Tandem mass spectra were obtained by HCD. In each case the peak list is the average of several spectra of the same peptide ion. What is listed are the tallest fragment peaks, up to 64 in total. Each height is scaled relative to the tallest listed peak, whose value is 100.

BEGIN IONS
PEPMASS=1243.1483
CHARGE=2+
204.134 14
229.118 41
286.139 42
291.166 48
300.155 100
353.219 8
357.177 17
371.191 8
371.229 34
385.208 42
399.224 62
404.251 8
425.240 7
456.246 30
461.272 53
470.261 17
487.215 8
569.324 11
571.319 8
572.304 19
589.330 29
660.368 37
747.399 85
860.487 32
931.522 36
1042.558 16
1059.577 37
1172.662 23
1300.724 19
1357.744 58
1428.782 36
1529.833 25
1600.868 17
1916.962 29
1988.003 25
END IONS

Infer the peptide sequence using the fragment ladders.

Precursor at m/z 1243.1483 and 2+, hence neutral mass 2484.282 Da.

The y series goes from the C-terminus, and its starting value is water plus a proton (19.018):
y2 204.134: +185.116 = a gap that fits G + K (order open)
y3 291.166: +87.032 = S
y4 404.251: +113.085 = L/I
y5 461.272: +57.021 = G
y6 589.330: +128.058 = Q
y7 660.368: +71.038 = A
y8 747.399: +87.031 = S
y9 860.487: +113.088 = L/I
y10 931.522: +71.035 = A
y11 1059.577: +128.055 = Q
y12 1172.662: +113.085 = L/I
y ion 1300.724: +128.062 = a gap that fits Q, or A + G (order open)
y ion 1357.744: +57.020 = G
y ion 1428.782: +71.038 = A
y ion 1529.833: +101.051 = T
y ion 1600.868: +71.035 = A
y ion 1916.962: +316.094 = a stretch that the mass alone does not identify
y ion 1988.003: +71.041 = A
From the final y ion to the full peptide (MH+): 497.29 = a stretch that the mass alone does not identify

With a proton (1.007) as the starting point, the b ladder from the N-terminus reads:
b2 229.118: +228.111 = a gap that fits D + L/I, or E + V, or M + P (order open)
b3 300.155: +71.037 = A
b4 399.224: +99.069 = V
b6 569.324: +170.100 = a gap that fits A + V, or G + L/I (order open)

Between the cleavages of b 399.224 and y 1988.003, by the precursor mass: 99.07 = V

That gives {228.111}AVVA{316.094}ATAG{128.062}LQALSAQGLS{185.116}; these steps do not settle the rest. L stands for leucine or isoleucine, which have the same mass.

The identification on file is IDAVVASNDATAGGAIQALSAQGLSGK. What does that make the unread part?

ID weighs 228.111, for the gap of 228.111.
SND weighs 316.102, for the gap of 316.094.
GA weighs 128.059, for the gap of 128.062.
GK weighs 185.116, for the gap of 185.116.
Total: 2484.282 Da calculated, 2484.282 Da from the precursor.

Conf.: 0.99
Assigned peaks: 204.134 y(2), 291.166 y(3), 404.251 y(4), 461.272 y(5), 589.330 y(6), 660.368 y(7), 747.399 y(8), 860.487 y(9), 931.522 y(10), 1059.577 y(11), 1172.662 y(12), 1300.724 y(14), 1357.744 y(15), 1428.782 y(16), 1529.833 y(17), 1600.868 y(18), 1916.962 y(21), 1988.003 y(22), 229.118 b(2), 300.155 b(3), 399.224 b(4), 569.324 b(6), 571.319 y(6)-H2O, 572.304 y(6)-NH3, 1042.558 y(11)-NH3, 371.229 a(4), 286.139 int(DAV), 385.208 int(DAVV)